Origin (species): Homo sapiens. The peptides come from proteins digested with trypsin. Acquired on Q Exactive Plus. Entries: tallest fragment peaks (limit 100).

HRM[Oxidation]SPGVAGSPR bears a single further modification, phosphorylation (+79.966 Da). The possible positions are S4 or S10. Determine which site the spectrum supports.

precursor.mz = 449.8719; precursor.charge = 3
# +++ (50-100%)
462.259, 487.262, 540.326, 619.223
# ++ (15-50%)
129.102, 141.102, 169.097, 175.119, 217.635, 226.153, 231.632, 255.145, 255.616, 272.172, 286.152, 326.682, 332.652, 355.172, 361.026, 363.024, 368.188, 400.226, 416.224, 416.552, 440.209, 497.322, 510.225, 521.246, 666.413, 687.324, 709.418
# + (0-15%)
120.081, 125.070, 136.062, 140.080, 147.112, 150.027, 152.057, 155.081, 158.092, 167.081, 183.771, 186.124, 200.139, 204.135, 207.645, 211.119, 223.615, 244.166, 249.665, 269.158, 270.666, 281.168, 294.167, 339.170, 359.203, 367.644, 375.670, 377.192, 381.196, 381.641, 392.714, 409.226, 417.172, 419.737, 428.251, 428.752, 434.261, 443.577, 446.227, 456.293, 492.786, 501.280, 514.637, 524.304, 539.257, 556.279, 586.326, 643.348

Modification site S4, peptide HRM[Oxidation]S[Phospho]PGVAGSPR. With the modification on S4 there is a fit to y4 at 416.224, y5 at 487.262 and y7 at 643.348; with it on S10 there is not.

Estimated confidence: 99%
Ion assignments: y1-NH3 (158.092), y1 (175.119), y2-NH3 (255.145), b4-H3PO4^2 (255.616), y2 (272.172), b2 (294.167), b6-H3PO4^2 (332.652), y3 (359.203), b6^2 (381.641), y4 (416.224), y5 (487.262), b4-H3PO4 (510.225), y6 (586.326), y7 (643.348)